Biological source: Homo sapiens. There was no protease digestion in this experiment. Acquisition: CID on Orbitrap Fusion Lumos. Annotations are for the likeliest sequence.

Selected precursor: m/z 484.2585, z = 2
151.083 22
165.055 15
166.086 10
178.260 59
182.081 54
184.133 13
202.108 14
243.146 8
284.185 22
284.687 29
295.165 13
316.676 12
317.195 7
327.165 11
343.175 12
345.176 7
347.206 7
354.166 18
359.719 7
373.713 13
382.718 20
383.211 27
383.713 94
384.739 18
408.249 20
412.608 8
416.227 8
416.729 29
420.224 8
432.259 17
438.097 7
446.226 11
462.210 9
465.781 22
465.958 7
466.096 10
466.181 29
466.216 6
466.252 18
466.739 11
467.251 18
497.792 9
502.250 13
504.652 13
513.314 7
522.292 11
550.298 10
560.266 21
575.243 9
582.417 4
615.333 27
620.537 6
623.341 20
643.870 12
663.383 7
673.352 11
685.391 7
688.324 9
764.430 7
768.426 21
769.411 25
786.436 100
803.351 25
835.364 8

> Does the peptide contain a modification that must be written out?
No reportable modification.

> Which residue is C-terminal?
Tyrosine, i.e. Y.

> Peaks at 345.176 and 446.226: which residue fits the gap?
gap=101.050; residue=threonine (T); residue mass=101.048

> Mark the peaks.
y_1 (182.081), y_2 (295.165), y_3 (408.249), y_4 (522.292), y_5 (623.341), b_4 (345.176), b_5 (446.226), b_6 (560.266), b_7 (673.352), b_8 (786.436), b_4-H2O (327.165), b_8-H2O (768.426), b_8-NH3 (769.411)

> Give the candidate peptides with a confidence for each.
#1 GTSVTNLLY (very strong, 99%)
Probable co-eluting peptide: VESSVLTSF [z=2] - y_1 (166.086), y_3 (354.166), y_4 (467.251), b_5 (502.250), b_6 (615.333)